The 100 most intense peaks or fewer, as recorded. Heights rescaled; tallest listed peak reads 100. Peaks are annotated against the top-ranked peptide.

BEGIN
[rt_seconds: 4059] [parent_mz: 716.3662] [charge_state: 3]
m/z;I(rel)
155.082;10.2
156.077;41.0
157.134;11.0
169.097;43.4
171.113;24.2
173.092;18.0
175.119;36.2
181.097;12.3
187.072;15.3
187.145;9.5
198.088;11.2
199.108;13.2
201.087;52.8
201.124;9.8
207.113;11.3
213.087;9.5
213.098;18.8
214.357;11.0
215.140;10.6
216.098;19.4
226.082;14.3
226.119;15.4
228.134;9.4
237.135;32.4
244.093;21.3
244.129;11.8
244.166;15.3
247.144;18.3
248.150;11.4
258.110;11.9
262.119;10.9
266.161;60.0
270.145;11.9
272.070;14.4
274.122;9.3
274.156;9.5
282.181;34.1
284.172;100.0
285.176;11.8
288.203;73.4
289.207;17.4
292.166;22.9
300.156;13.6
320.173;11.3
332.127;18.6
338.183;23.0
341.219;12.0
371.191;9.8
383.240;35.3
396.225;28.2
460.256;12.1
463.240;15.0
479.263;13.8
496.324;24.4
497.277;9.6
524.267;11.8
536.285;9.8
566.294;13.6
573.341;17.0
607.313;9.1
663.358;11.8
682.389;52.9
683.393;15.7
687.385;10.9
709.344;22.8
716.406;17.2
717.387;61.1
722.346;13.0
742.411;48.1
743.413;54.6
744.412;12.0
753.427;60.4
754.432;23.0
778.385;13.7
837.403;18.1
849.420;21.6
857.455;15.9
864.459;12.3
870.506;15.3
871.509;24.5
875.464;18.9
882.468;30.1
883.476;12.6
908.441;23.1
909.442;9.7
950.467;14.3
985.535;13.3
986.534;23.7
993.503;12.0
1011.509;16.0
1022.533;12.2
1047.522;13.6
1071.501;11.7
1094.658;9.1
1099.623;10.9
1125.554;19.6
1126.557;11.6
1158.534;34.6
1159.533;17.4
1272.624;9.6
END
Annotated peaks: 284.172 is y2; 383.240 is y3; 496.324 is y4; 682.389 is y6; 753.427 is y7; 882.468 is y8; 1011.509 is y9; 1125.554 is y10; 1272.624 is y11; 292.166 is b2; 460.256 is b4; 573.341 is b5; 687.385 is b6; 875.464 is b8; 1022.533 is b9; 266.161 is y2-18; 864.459 is y8-18; 993.503 is y9-18; 722.346 is y13-17^2; 274.156 is b2-18; 857.455 is b8-18; 258.110 is int(EAG); 282.181 is int(PAL); 300.156 is int(GEI); 371.191 is int(AGEI); 396.225 is int(PALN); 479.263 is int(EIVH); 285.176 is y2 iso1; 683.393 is y6 iso1; 754.432 is y7 iso1; 883.476 is y8 iso1; 1126.557 is y10 iso1
Peptide: KYPALNTSFNEEAGEIVHK
ID confidence: confident
Formula: C96H147N25O31 | Error: +3.4 ppm | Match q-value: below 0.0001 | From protein: Dihydrolipoyllysine-residue acetyltransferase component of pyruvate dehydrogenase complex (pdhC, Q59821) | Position in protein: 271-289 | Neutral mass: 2146.077 Da
Another precursor seems to contribute: IC[Carbamidomethyl]SYAQGFAQMR, 2+, precursor 716.33. Ions: 175.119 is y1; 274.122 is b2; 709.344 is y6; 837.403 is y7; 908.441 is y8; 1071.501 is y9; 1158.534 is y10

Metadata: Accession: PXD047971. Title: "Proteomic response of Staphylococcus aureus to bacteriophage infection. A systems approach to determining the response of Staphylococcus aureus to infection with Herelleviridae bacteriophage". The sample is from Staphylococcus aureus. Experimental condition: strain: SA191REV (sequence type 239); material: cells; medium: LB. Proteolytic enzyme: trypsin. Spectra were acquired on Q Exactive HF.